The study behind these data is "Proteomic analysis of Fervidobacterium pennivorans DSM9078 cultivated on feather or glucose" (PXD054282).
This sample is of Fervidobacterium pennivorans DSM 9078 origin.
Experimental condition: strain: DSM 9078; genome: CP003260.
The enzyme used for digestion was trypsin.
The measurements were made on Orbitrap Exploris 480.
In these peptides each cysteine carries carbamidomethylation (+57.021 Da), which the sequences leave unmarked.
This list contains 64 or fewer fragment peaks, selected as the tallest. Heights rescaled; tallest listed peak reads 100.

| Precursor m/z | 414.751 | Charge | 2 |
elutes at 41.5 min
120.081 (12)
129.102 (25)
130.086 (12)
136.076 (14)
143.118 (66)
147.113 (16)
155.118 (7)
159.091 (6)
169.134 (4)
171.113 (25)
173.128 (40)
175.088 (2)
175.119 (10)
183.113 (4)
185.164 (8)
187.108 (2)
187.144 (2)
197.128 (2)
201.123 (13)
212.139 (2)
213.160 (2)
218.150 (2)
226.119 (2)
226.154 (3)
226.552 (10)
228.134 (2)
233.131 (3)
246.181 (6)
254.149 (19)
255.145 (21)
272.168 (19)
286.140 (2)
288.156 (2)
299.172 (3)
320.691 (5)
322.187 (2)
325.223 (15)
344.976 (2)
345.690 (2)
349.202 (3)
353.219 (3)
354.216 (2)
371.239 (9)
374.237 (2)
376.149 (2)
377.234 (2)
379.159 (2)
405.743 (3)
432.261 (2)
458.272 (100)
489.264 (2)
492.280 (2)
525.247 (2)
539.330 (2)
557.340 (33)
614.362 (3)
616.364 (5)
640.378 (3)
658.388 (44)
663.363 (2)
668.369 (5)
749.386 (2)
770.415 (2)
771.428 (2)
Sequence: GLTVSVPR
ID confidence: 99%
Also possible: n/a
Modified residues: none; Explained intensity: 64%; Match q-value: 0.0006; Source protein: Esterase/lipase (Ferpe_1187, H9UCN7); Position in protein: 48-55; Organism: Fervidobacterium pennivorans; Observed mass: 827.487 Da; Order not shown by the fragments: G1-L2, T3-V4
Identified fragments: 143.118 (a2); 169.134 (internal-VP-CO); 171.113 (b2); 173.128 (internal-TV-CO); 175.119 (y1); 183.113 (internal-TV-H2O); 187.108 (internal-VS); 197.128 (internal-VP); 201.123 (internal-TV); 254.149 (b3-H2O); 255.145 (y2-NH3); 272.168 (y2); 288.156 (internal-TVS); 320.691 (y6-H2O 2+); 353.219 (b4-H2O); 354.216 (y3-NH3); 371.239 (y3); 377.234 (y7-H2O 2+); 405.743 (prec-H2O 2+); 458.272 (y4); 539.330 (y5-H2O); 640.378 (y6-H2O); 658.388 (y6)